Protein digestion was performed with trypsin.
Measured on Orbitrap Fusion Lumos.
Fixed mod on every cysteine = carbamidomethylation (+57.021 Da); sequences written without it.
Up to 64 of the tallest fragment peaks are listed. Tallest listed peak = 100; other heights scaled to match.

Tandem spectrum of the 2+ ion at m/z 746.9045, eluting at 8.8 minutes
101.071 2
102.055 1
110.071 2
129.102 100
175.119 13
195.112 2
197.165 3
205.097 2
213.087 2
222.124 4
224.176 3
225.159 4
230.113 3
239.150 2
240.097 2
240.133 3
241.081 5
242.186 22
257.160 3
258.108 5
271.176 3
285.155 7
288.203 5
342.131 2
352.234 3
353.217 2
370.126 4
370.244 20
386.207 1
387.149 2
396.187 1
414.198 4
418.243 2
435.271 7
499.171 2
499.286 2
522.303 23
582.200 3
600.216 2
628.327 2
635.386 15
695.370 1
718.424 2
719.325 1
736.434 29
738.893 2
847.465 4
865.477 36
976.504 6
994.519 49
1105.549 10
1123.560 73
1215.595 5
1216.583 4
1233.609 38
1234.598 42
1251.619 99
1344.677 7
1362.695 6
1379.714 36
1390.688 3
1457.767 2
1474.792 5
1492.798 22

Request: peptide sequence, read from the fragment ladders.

The precursor at m/z 746.9045 with charge 2+ has a neutral mass of 1491.794 Da.

y series (read from the C-terminus; start 19.018, water plus a proton):
y1 175.119: +156.101 = R
y2 288.203: +113.084 = L/I
y3 435.271: +147.068 = F
y4 522.303: +87.032 = S
y5 635.386: +113.083 = L/I
y6 736.434: +101.048 = T
y7 865.477: +129.043 = E
y8 994.519: +129.042 = E
y9 1123.560: +129.041 = E
y10 1251.619: +128.059 = Q
y11 1379.714: +128.095 = K
MH+ - last y ion: 113.09 = L/I

b ions: N-terminus first, starting mass one proton (1.007):
b2 242.186: +241.179 = tentatively K + L/I, order unknown
b3 370.244: +128.058 = Q
b4 499.286: +129.042 = E
b5 628.327: +129.041 = E

The peptide matched here is LKQEEETLSFIR; its mass is calculated as 1491.793 Da. The mass differences alone cannot distinguish L from I.

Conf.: 99%
Ion assignments: y10 at 1251.619; y9 at 1123.560; y8 at 994.519; y10-NH3 at 1234.598; y10-H2O at 1233.609; y11 at 1379.714; y7 at 865.477; y6 at 736.434; y4 at 522.303; prec at 1492.798; b2 at 242.186; b3 at 370.244; y5 at 635.386; y1 at 175.119; y9-H2O at 1105.549; y3 at 435.271; y11-NH3 at 1362.695; y8-H2O at 976.504; int(QE) at 258.108; y2 at 288.203; y7-H2O at 847.465; b2-NH3 at 225.159; b3-H2O at 352.234; int(KQ) at 257.160; y2-NH3 at 271.176; b2-H2O at 224.176; int(QE-CO) at 230.113; int(QE-H2O) at 240.097; int(QEE) at 387.149; b4 at 499.286; imm(Q) at 101.071; b5 at 628.327; y3-NH3 at 418.243; b3-NH3 at 353.217; y6-H2O at 718.424; imm(E) at 102.055